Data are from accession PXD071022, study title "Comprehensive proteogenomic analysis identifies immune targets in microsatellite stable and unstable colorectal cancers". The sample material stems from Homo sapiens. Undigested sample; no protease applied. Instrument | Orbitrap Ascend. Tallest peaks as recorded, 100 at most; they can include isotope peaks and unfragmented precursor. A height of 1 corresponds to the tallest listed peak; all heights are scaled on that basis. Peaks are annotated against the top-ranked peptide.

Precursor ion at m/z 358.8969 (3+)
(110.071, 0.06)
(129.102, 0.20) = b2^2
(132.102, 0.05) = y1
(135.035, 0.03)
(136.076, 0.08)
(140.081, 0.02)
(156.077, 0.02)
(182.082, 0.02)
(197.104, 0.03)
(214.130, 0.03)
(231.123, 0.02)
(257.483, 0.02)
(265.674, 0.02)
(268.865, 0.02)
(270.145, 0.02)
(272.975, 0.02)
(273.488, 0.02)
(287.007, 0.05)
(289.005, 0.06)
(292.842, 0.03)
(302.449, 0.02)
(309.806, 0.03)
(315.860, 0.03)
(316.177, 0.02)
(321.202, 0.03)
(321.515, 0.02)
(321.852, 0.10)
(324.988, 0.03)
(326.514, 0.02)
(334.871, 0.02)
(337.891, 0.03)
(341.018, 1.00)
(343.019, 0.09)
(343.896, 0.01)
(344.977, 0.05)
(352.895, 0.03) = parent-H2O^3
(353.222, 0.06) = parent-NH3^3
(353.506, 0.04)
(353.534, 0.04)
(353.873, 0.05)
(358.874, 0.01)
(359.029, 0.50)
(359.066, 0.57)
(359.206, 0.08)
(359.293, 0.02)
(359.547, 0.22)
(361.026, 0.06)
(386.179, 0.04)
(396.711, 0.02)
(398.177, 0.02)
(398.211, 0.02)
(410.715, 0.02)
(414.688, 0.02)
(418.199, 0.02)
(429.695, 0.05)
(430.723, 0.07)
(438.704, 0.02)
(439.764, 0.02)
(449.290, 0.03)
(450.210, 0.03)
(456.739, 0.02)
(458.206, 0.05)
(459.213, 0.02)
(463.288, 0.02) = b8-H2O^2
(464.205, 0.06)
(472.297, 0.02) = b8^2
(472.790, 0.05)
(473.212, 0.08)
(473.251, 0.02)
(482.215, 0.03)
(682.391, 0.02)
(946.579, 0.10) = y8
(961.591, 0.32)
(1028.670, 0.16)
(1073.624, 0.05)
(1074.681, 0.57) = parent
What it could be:
* KKLRRSSSL	0.85
Modified residues: none
Monoisotopic mass: 1073.6669 Da
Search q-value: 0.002
Protein match: LIM domain and actin-binding protein 1 (LIMA1, Q9UHB6)
Location: 576-584